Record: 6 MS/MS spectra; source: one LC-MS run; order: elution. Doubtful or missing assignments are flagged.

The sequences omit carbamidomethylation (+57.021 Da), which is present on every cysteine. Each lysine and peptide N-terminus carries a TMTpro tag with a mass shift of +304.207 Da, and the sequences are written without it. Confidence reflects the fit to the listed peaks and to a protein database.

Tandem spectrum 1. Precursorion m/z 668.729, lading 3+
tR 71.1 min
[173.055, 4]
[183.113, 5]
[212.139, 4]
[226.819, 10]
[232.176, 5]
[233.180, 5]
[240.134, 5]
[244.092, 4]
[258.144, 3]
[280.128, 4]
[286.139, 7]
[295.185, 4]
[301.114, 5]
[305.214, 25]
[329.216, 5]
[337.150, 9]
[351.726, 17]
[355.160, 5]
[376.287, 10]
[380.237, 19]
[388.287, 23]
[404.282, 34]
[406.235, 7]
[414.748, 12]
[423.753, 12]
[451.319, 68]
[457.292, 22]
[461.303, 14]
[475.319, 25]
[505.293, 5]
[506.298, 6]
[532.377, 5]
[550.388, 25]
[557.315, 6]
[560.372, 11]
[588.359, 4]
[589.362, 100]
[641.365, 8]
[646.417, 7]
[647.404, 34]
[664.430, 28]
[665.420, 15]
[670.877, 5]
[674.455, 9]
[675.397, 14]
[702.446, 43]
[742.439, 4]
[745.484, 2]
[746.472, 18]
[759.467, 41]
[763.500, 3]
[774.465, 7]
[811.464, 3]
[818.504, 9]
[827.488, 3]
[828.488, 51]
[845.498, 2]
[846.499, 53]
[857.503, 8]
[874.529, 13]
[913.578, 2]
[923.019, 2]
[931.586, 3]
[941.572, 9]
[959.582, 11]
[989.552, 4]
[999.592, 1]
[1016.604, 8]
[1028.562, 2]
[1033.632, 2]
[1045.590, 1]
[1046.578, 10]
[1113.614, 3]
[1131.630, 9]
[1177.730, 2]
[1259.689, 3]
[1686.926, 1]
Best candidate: no confident match

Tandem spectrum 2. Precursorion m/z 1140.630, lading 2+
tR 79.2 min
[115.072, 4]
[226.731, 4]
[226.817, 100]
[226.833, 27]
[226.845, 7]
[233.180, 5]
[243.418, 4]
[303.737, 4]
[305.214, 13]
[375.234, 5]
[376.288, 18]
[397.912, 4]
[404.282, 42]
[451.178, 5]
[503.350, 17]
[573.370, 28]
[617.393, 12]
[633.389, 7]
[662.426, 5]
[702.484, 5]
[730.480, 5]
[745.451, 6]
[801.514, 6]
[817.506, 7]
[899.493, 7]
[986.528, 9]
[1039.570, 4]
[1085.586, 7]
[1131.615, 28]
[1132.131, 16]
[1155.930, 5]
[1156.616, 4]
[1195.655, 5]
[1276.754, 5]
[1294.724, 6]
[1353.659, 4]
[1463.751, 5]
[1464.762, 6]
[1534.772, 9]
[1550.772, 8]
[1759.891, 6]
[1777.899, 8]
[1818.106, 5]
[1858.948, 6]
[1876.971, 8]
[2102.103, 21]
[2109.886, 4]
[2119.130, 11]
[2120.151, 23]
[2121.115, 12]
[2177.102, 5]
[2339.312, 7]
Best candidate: unassigned

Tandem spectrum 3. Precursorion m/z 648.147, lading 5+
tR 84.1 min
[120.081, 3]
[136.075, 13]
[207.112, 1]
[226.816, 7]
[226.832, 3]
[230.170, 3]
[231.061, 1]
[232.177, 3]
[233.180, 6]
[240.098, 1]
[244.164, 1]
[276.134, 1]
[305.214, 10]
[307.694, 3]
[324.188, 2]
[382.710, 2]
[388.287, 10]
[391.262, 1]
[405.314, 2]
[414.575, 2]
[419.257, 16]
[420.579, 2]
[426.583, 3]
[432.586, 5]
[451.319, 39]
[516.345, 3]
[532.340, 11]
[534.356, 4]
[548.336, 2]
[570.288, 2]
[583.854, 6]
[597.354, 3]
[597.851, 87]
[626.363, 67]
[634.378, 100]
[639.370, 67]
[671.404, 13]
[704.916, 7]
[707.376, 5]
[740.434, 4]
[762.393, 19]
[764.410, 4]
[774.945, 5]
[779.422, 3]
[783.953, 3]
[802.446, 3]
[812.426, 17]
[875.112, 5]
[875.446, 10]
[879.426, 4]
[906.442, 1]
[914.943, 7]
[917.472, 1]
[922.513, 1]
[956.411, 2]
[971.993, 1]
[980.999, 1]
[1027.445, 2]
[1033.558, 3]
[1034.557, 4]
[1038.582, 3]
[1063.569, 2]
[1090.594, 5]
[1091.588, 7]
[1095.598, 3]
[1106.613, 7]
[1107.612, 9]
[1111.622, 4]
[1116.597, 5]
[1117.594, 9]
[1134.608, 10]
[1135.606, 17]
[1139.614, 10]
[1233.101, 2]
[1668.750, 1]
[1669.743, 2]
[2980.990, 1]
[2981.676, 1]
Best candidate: NLDDKTIASFQQQLSDMGYK plus a sodium ion in place of a proton (+21.982 Da), site not determined
Certainty: highly likely, 90%
Runners-up: n/a
Interpreted peaks: y1 +K 451.319, y2++ +Y 307.694, y3 +G 671.404, y4 +M 802.446, y7++ +LSD[Cation:Na] 570.288, y12++ 879.426, y13++ +A 914.943, b1 +N 419.257, b2 +L 532.340, b4 +DD 762.393, b5++ +K 597.851, b7++ +TI 704.916, b8++ +A 740.434, b9++ +S 783.953, y2-NH3 597.354, b6-H2O++ 639.370, b9-H2O++ 774.945, a1 391.262, int DD 231.061, int FQ 276.134, int KT-H2O 516.345, int KT 534.356, int DK 548.336, int DDKT 764.410, immonium F 120.081, immonium Y 136.075, tag ion 305.214

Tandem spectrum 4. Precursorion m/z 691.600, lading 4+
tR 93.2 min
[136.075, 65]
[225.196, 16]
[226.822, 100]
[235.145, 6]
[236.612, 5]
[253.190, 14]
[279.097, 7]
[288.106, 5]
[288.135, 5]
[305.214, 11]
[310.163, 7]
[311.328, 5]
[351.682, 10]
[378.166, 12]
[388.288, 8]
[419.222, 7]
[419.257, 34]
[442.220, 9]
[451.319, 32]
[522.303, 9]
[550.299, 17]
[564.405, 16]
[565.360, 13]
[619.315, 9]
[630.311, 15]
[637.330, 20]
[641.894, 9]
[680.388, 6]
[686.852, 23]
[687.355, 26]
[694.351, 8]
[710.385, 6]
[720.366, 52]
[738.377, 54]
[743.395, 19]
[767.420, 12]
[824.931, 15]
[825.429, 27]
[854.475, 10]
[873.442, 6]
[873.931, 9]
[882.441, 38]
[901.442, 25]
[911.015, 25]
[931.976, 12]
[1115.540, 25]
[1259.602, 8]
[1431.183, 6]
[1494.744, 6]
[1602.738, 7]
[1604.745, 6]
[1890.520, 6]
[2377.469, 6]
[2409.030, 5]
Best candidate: NMSTYVDYIINQIDSDNK + a sodium ion in place of a proton (+21.982 Da) (site open)
Certainty: highly likely, 90%
Runners-up: n/a
Interpreted peaks: y1 +K 451.319, y2 +N 565.360, y3 +D 680.388, y4 +S 767.420, y8 1259.602, y8++ 630.311, y9++ +I 686.852, y10++ +I 743.395, y11++ +Y 824.931, y12++ +D 882.441, y13++ +V 931.976, b1 +N 419.257, b2 +M 550.299, b3 +S 637.330, b4 +T 738.377, b5 +Y 901.442, b7 +VD 1115.540, y12-H2O++ 873.442, y12-NH3++ 873.931, b3-H2O 619.315, b4-H2O 720.366, a2 522.303, a4 710.385, int DY 279.097, int YVD 378.166, immonium Y 136.075, tag ion 305.214, y9++ isotope 687.355, y11++ isotope 825.429

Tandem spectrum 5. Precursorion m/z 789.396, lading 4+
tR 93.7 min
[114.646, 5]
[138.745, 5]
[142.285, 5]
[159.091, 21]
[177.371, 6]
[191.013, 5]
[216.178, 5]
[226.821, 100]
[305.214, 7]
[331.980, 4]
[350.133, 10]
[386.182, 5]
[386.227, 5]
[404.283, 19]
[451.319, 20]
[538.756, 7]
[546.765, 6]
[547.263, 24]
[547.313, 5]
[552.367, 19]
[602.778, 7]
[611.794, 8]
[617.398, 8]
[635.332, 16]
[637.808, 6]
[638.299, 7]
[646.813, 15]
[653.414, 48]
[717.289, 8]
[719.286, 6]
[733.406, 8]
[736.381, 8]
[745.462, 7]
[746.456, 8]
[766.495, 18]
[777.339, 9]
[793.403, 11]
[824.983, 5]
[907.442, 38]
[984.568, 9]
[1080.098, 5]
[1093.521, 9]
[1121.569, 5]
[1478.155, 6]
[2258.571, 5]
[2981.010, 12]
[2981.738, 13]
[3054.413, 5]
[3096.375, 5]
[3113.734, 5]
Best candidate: N[Deamidated]SQTGNWQAYDMIAEGVSMITTK
Certainty: about even, 55%
Runners-up: NSQ[Deamidated]TGNWQAYDMIAEGVSMITTK (less likely, 30%)
Interpreted peaks for the first candidate: y1 +K 451.319, y2 +T 552.367, y3 +T 653.414, y4 +I 766.495, y6 +SM 984.568, b3 +N[Deamidated]SQ 635.332, b4 +T 736.381, b5 +G 793.403, b6 +N 907.442, b7 +W 1093.521, int AYD 350.133, int WQA 386.182, immonium W 159.091, tag ion 305.214

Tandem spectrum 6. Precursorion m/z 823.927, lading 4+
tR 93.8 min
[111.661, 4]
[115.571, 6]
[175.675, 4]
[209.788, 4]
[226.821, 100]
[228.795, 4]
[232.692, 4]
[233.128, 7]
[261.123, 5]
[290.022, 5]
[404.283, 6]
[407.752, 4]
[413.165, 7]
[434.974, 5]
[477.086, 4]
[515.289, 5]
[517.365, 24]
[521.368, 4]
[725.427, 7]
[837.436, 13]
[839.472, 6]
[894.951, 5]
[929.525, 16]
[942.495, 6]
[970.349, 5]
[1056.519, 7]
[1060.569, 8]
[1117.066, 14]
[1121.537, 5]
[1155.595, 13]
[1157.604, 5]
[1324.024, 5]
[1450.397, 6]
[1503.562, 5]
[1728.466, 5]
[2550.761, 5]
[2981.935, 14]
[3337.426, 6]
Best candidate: VLPAEDMPYLADGTPVDMVLNPLGVPSR + a sodium ion in place of a proton (+21.982 Da) (site open)
Certainty: about even, 40%
Runners-up: n/a
Interpreted peaks: y5 515.289, y7 +PL 725.427, y8 +N 839.472, y16++ 837.436, y17++ +D 894.951, y21++ 1117.066, b1 +V 404.283, b2 +L 517.365, b6 929.525, b7 +M 1060.569, b8 +P 1157.604, int PAED 413.165

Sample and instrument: enzyme=trypsin. Mass spectrometer used: Orbitrap Fusion Lumos.